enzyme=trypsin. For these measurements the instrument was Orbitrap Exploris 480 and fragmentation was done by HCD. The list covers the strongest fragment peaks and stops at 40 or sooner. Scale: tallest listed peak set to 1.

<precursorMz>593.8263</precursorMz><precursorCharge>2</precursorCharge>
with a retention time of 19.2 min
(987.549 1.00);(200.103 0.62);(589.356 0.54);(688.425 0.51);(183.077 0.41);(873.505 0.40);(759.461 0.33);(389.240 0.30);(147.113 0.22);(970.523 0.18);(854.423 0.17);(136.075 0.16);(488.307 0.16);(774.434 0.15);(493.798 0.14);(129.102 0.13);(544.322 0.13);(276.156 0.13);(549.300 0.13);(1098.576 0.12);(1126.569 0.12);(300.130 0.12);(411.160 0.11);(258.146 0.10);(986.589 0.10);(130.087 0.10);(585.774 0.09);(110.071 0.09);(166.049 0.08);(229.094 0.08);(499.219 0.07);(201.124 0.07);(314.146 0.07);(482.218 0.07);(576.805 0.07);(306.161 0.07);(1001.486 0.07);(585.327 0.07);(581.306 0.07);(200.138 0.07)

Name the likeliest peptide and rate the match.
AQNNAVTVLEK
Match probability: 0.99

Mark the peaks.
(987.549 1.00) y9;(200.103 0.62) b2;(589.356 0.54) y5;(688.425 0.51) y6;(183.077 0.41) b2-17;(873.505 0.40) y8;(759.461 0.33) y7;(389.240 0.30) y3;(147.113 0.22) y1;(970.523 0.18) y9-17;(854.423 0.17) none;(136.075 0.16) none;(488.307 0.16) y4;(774.434 0.15) none;(493.798 0.14) none;(129.102 0.13) y1-18;(544.322 0.13) none;(276.156 0.13) y2;(549.300 0.13) y10-18(2+);(1098.576 0.12) y10-17;(1126.569 0.12) none;(300.130 0.12) NNA internal;(411.160 0.11) b4-17;(258.146 0.10) y2-18;(986.589 0.10) none;(130.087 0.10) y1-17;(585.774 0.09) none;(110.071 0.09) none;(166.049 0.08) none;(229.094 0.08) NN internal;(499.219 0.07) none;(201.124 0.07) VT internal;(314.146 0.07) b3;(482.218 0.07) none;(576.805 0.07) none;(306.161 0.07) none;(1001.486 0.07) none;(585.327 0.07) none;(581.306 0.07) none;(200.138 0.07) none

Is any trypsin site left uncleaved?
No missed cleavages.